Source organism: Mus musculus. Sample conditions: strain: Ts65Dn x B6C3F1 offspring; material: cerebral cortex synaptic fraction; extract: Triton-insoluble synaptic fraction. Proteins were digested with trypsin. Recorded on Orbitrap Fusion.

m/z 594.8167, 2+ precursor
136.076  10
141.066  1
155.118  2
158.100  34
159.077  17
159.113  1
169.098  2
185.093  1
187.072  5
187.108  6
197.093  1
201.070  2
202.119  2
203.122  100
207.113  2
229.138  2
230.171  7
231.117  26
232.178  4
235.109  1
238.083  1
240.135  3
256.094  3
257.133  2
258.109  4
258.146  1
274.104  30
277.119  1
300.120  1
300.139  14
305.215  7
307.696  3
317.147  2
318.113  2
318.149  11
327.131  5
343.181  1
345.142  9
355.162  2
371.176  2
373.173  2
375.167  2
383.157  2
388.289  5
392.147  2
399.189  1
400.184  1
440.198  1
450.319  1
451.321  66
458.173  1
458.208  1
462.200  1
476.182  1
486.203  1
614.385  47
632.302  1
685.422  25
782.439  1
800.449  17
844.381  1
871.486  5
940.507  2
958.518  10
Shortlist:
- MVSADAYK(+304.21), 99%
Mods: a TMTpro tag on K8
Calculated mass: 1187.6181 Da
Bonds covered: 6 of 7
Observed mass: 1187.619 Da
Order not shown by the fragments: M1-V2
Annotated peaks:
451.32	y(1)
614.39	y(2)
685.42	y(3)
800.45	y(4)
871.49	y(5)
958.52	y(6)
231.12	b(2)
318.15	b(3)
782.44	y(4)-H2O
940.51	y(6)-H2O
300.14	b(3)-H2O
371.18	b(4)-H2O
486.20	b(5)-H2O
203.12	a(2)
141.07	int(SA-H2O)
159.08	int(SA)
159.11	int(VS-CO)
169.10	int(VS-H2O)
187.07	int(AD)
187.11	int(VS)
207.11	int(AY-CO)
235.11	int(AY)
240.14	int(VSA-H2O)
256.09	int(SAD-H2O)
258.11	int(ADA)
258.15	int(VSA)
274.10	int(SAD)
345.14	int(SADA)
373.17	int(VSAD)
136.08	imm(Y)
305.22	tag ion